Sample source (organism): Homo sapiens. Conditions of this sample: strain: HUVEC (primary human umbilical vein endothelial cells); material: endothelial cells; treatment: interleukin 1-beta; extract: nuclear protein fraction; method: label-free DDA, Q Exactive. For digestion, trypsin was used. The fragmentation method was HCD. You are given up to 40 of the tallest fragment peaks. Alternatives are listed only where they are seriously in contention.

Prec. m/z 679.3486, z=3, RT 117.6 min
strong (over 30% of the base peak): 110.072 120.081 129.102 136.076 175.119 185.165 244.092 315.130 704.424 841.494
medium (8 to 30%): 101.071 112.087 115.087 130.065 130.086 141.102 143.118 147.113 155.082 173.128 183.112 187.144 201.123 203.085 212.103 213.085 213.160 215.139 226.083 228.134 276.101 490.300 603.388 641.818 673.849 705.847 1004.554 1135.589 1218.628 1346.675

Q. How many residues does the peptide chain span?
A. Residues: 18.

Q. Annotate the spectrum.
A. y1 +R 175.119, y4 +TLT 490.300, y5 +I 603.388, y6 +T 704.424, y7 +H 841.494, y8 +Y 1004.554, y9 +M 1135.589, y10(2+) +M(ox) 641.818, y12(2+) +GA 705.847, b2 +VL 213.160, y10-CH4SO 1218.628, y12-CH4SO(2+) 673.849, a2 185.165, int(TI-CO) 187.144, int(TI) 215.139, int(NE-H2O) 226.083, int(LN) 228.134, int(NE) 244.092, int(GAM(ox)) 276.101, int(NEA) 315.130, H immonium 110.072, R-NH3 immonium 112.087, Y immonium 136.076

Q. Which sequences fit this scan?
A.
* VLNEAVGAM(ox)MYHTITLTR (good, 85%)
* VLNEAVGAMM(ox)YHTITLTR (speculative, 10%)
Positional isomers that this scan does not fully resolve.

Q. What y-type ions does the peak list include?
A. y1, y4, y5, y6, y7, y8, y9, y10 and y12.